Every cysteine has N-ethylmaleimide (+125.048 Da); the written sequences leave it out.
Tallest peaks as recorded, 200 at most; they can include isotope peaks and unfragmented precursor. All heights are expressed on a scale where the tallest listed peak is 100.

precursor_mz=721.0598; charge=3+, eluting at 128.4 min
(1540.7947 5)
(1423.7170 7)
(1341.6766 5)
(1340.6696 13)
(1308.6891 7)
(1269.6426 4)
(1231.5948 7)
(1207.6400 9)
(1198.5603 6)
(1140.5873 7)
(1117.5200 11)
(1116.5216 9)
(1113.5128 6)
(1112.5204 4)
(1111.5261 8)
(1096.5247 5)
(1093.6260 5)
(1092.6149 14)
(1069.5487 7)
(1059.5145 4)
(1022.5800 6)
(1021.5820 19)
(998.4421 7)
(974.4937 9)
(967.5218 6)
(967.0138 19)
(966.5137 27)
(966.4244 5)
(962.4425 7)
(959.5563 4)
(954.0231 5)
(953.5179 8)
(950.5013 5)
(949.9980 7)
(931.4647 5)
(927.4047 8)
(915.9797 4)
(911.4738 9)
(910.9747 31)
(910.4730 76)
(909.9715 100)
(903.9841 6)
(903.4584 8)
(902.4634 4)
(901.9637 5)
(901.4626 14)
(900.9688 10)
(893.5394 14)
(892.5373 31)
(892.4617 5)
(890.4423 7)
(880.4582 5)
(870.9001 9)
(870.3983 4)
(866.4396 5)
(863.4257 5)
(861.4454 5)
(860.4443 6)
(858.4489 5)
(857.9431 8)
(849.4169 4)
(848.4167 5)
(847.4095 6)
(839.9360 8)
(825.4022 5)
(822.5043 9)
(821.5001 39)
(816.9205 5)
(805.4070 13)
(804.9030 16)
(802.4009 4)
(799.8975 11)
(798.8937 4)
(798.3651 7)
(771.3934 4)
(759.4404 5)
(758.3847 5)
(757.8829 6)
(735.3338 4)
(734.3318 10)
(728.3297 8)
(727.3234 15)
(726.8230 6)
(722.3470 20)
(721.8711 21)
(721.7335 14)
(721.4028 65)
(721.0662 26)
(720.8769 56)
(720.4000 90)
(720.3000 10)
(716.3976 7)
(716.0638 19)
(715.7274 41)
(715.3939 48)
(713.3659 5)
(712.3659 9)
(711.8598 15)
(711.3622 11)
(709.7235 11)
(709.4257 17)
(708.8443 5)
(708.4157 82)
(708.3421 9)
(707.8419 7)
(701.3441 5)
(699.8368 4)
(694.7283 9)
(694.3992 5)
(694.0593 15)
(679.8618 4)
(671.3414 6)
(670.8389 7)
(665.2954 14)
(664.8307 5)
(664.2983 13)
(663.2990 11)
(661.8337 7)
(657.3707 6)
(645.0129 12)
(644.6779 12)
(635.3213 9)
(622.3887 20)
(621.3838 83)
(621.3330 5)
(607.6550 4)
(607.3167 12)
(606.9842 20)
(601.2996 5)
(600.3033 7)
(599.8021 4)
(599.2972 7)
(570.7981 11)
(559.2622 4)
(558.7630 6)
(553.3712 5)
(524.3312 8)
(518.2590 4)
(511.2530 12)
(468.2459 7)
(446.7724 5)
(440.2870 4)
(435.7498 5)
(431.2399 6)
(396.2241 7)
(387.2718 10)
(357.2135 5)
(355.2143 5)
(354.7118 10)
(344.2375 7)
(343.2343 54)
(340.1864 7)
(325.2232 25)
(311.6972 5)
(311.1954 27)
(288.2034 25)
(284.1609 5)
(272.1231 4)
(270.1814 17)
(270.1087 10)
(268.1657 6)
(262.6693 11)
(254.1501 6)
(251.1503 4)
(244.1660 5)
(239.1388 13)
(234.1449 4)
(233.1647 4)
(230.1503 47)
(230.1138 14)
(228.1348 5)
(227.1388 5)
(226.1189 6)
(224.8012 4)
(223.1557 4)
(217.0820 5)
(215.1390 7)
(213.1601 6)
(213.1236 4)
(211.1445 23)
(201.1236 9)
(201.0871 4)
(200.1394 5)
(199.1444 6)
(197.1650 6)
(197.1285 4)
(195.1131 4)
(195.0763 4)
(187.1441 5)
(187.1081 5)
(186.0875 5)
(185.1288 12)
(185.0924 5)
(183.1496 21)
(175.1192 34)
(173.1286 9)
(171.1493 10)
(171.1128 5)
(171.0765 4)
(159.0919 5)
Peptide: TKLPLGQDTDAEALSPHVIR [0.99]
Formula: C94H157N27O31
Calculated monoisotopic mass: 2160.1539 Da
Mass error: +1.7 ppm
Matched intensity: 52%
Backbone bonds with an ion: 17 of 19
Residues whose order the peaks leave open: T1-K2, G6-Q7
Fragment assignments:
171.1128	int. LG
173.1286	int. LS-CO
175.1192	y(1)
183.1496	int. LP-CO
185.0924	int. SP
185.1288	int. AL
186.0875	int. GQ
201.0871	int. AE
201.1236	int. LS
211.1445	int. LP
213.1236	b(2)-NH3
213.1601	int. VI
217.0820	int. DT
230.1503	b(2)
262.6693	y(4)²⁺
268.1657	int. PLG
272.1231	int. AEA
288.2034	y(2)
311.1954	y(5)²⁺
311.6972	y(5)²⁺ iso1
325.2232	b(3)-H2O
343.2343	b(3)
344.2375	b(3) iso1
354.7118	y(6)²⁺
355.2143	y(6)²⁺ iso1
387.2718	y(3)
396.2241	int. PLGQ
440.2870	b(4)
446.7724	y(8)²⁺
511.2530	int. PLGQD
524.3312	y(4)
553.3712	b(5)
570.7981	b(11)²⁺
606.9842	y(17)³⁺
607.3167	y(17)³⁺ iso1
607.6550	y(17)³⁺ iso2
621.3838	y(5)
622.3887	y(5) iso1
635.3213	b(12)²⁺
644.6779	y(18)³⁺
645.0129	y(18)³⁺ iso1
661.8337	b(13)-H2O²⁺
670.8389	b(13)²⁺
671.3414	b(13)²⁺ iso1
708.4157	y(6)
709.4257	y(6) iso1
804.9030	y(15)²⁺
805.4070	y(15)²⁺ iso1
821.5001	y(7)
822.5043	y(7) iso1
892.5373	y(8)
893.5394	y(8) iso1
900.9688	y(17)-H2O²⁺
901.4626	y(17)-NH3²⁺
901.9637	y(17)-NH3²⁺ iso1
902.4634	y(17)-NH3²⁺ iso2
909.9715	y(17)²⁺
910.4730	y(17)²⁺ iso1
910.9747	y(17)²⁺ iso2
911.4738	y(17)²⁺ iso3
966.5137	y(18)²⁺
967.0138	y(18)²⁺ iso1
967.5218	y(18)²⁺ iso2
1021.5820	y(9)
1022.5800	y(9) iso1
1069.5487	b(10)
1092.6149	y(10)
1093.6260	y(10) iso1
1140.5873	b(11)
1207.6400	y(11)
1269.6426	b(12)
1308.6891	y(12)
1340.6696	b(13)
1341.6766	b(13) iso1
1423.7170	y(13)
1540.7947	b(15)

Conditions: Species of origin: Drosophila melanogaster. Proteolysis was carried out with trypsin. MS2 spectra: HCD, acquired on Q Exactive Plus.